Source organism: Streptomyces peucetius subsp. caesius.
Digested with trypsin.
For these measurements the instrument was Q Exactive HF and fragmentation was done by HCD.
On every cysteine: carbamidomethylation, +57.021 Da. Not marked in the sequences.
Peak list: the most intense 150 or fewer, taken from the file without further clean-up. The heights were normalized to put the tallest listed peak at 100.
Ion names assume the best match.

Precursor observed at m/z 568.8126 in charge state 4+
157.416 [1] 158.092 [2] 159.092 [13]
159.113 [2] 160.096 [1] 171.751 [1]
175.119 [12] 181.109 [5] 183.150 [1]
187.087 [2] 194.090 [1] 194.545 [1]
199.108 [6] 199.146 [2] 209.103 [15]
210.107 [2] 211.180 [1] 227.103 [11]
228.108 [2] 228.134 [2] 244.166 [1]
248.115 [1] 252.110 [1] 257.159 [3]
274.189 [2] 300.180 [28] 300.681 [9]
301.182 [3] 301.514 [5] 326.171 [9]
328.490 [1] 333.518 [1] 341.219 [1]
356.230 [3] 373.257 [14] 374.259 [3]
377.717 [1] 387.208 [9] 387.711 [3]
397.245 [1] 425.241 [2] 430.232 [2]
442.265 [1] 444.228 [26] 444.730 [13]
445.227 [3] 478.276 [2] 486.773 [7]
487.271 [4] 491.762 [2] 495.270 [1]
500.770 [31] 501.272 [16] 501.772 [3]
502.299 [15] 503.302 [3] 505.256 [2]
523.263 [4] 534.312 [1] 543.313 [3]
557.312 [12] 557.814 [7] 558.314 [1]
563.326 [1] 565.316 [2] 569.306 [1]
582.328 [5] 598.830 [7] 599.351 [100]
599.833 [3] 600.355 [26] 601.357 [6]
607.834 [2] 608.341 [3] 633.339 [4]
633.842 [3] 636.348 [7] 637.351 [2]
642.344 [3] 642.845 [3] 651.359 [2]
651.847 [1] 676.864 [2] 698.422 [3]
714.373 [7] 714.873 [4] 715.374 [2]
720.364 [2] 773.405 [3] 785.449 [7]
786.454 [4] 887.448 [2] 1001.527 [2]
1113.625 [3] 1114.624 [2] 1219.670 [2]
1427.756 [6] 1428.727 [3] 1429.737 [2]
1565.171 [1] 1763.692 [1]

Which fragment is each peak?
175.119: y1+
274.189: y2+
373.257: y3+
502.299: y4+
599.351: y5+
300.180: y5++
698.422: y6+
785.449: y7+
209.103: b2+
523.263: b6+
636.348: b7+
773.405: b8+
387.208: b8++
887.448: b9+
444.228: b9++
500.770: b10++
1113.625: b11+
557.312: b11++
607.834: b12++
651.359: b13++
158.092: y1-NH3+
257.159: y2-NH3+
356.230: y3-NH3+
582.328: y5-NH3+
248.115: b3-H2O+
505.256: b6-H2O+
491.762: b10-H2O++
598.830: b12-H2O++
642.344: b13-H2O++
181.109: a2+
495.270: a6+
199.108: internal-PE-CO
199.146: internal-VV
227.103: internal-PE
228.134: internal-NL
252.110: internal-HN
326.171: internal-VPE
341.219: internal-NLI
425.241: internal-VPEV
442.265: internal-NLIT
478.276: internal-IHNL
159.092: Imm-W
160.096: Imm-W iso1
210.107: b2+ iso1
228.108: internal-PE iso1
300.681: y5++ iso1
301.182: y5++ iso2
374.259: y3+ iso1
387.711: b8++ iso1
444.730: b9++ iso1
501.272: b10++ iso1
501.772: b10++ iso2
503.302: y4+ iso1
557.814: b11++ iso1
558.314: b11++ iso2
600.355: y5+ iso1
601.357: y5+ iso2
608.341: b12++ iso1
637.351: b7+ iso1
642.845: b13-H2O++ iso1
786.454: y7+ iso1
1114.624: b11+ iso1

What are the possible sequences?
* HAGGTVIHNLITSWSVPEVVR 0.99

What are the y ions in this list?
y1, y2, y3, y4, y5, y6 and y7.

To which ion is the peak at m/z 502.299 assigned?
Assignment for m/z 502.299: y4+, i.e. the last 4 residues (EVVR), charge 1+.

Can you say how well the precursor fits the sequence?
The deviation from the calculated m/z of 568.8104 is +3.9 ppm.

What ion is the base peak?
The signal at m/z 599.351 is annotated y5+: the last 5 residues (PEVVR), charge 1+.